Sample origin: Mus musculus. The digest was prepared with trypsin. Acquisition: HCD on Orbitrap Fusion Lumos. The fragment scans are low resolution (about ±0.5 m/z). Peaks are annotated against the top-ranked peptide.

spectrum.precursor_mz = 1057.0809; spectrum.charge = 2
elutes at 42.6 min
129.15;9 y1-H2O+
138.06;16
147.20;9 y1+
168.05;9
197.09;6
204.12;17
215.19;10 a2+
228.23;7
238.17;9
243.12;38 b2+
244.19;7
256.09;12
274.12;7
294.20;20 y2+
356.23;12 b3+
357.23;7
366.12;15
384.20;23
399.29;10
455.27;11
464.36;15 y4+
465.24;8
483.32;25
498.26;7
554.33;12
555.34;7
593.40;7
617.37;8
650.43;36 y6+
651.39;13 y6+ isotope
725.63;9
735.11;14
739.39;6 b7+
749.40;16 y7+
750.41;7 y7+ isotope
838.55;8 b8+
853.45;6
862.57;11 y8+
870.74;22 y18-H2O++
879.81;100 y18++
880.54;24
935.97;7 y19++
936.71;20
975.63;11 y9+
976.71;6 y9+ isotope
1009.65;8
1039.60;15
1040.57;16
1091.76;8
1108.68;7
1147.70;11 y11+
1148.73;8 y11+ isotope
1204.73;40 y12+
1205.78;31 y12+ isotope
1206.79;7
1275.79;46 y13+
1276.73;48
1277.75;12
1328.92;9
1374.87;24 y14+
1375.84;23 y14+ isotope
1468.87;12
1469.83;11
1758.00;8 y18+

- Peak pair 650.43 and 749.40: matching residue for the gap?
  gap=98.97; residue=valine (V); residue mass=99.07

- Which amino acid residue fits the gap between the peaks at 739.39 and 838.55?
  Here the gap is 99.16, a match for valine (V) with its residue mass of 99.07.

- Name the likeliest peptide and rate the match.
  LELPGTQVAGGDLLVGEGIFK - 99%

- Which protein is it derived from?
  Periaxin (Prx, O55103), residues 1128 to 1148.

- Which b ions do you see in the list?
  b2, b3, b7 and b8.

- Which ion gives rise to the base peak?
  m/z 879.81, ion y18++, the last 18 residues (PGTQVAGGDLLVGEGIFK), charge 2+.